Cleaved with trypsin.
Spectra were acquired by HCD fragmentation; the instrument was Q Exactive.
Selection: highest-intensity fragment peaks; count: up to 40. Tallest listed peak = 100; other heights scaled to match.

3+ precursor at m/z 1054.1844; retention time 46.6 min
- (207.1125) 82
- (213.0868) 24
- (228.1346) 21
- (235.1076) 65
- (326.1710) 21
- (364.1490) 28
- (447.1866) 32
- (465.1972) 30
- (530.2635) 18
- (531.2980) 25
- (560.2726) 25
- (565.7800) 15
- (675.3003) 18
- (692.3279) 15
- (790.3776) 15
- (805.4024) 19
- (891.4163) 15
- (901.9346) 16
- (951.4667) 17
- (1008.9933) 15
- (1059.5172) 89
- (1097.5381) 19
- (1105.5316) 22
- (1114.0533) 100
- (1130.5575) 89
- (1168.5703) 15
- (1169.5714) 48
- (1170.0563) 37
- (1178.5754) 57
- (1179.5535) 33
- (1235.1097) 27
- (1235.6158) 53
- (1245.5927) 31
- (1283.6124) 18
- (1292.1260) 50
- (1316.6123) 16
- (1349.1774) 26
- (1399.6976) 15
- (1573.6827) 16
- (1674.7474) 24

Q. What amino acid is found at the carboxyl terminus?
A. Lysine (K).

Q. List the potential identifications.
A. SFETLNIEPDIVKTEQADAPATSGDNNRK
Reliability: 99%
Also possible: none

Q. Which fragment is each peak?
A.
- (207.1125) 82 a2
- (213.0868) 24 internal PD
- (228.1346) 21 internal LN
- (235.1076) 65 b2
- (326.1710) 21 internal PDI
- (364.1490) 28 b3
- (447.1866) 32 b4-H2O
- (465.1972) 30 b4
- (530.2635) 18 y10^2+
- (531.2980) 25 y4
- (560.2726) 25 b5-H2O
- (565.7800) 15 y11^2+
- (675.3003) 18 b6-NH3
- (692.3279) 15 b6
- (790.3776) 15 y7
- (805.4024) 19 b7
- (891.4163) 15 y8
- (901.9346) 16 y17^2+
- (951.4667) 17 y18^2+
- (1008.9933) 15 ?
- (1059.5172) 89 y10
- (1097.5381) 19 ?
- (1105.5316) 22 y21-NH3^2+
- (1114.0533) 100 y21^2+
- (1130.5575) 89 y11
- (1168.5703) 15 ?
- (1169.5714) 48 y22-H2O^2+
- (1170.0563) 37 y22-NH3^2+
- (1178.5754) 57 y22^2+
- (1179.5535) 33 ?
- (1235.1097) 27 y23^2+
- (1235.6158) 53 y23^2+ M+1
- (1245.5927) 31 y12
- (1283.6124) 18 y24-NH3^2+
- (1292.1260) 50 y24^2+
- (1316.6123) 16 y13
- (1349.1774) 26 ?
- (1399.6976) 15 ?
- (1573.6827) 16 ?
- (1674.7474) 24 y16

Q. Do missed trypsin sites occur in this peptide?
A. n = 2; after K13 and R28.

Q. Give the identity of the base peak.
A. The identity of the m/z 1114.0533 peak is y21^2+: the last 21 residues (PDIVKTEQADAPATSGDNNRK), charge 2+.

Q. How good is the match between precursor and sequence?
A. The error is -0.2 ppm relative to the theoretical m/z of 1054.1846.